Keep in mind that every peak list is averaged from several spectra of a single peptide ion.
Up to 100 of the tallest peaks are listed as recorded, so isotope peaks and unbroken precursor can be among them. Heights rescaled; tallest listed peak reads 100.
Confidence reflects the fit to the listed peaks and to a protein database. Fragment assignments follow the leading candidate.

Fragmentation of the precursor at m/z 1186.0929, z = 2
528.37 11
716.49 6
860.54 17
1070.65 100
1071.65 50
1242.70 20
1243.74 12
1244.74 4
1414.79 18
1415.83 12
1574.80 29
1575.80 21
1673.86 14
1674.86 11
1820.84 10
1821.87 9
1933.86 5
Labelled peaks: 860.54 (y7); 1070.65 (y9 +PL); 1242.70 (y11 +GD); 1414.79 (y13 +GD); 1574.80 (y14 +C[Carbamidomethyl]); 1673.86 (y15 +V); 1820.84 (y16 +F); 1933.86 (y17 +L); 1071.65 (y9 13C); 1243.74 (y11 13C); 1415.83 (y13 13C); 1575.80 (y14 13C); 1674.86 (y15 13C); 1821.87 (y16 13C)
Candidates, best first:
1. VAAPVLFVC[Carbamidomethyl]GDGDPLC[Carbamidomethyl]PVETVR (prob. 0.90)
PTMs: carbamidomethylation on C9 and carbamidomethylation on C16 | Molecular formula: C104H167N27O32S2 | Theoretical neutral mass: 2370.1712 Da

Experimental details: Species of origin: Zea mays. How were the ions fragmented? By HCD. Low-resolution MS/MS; allow 0.5 m/z on fragment masses.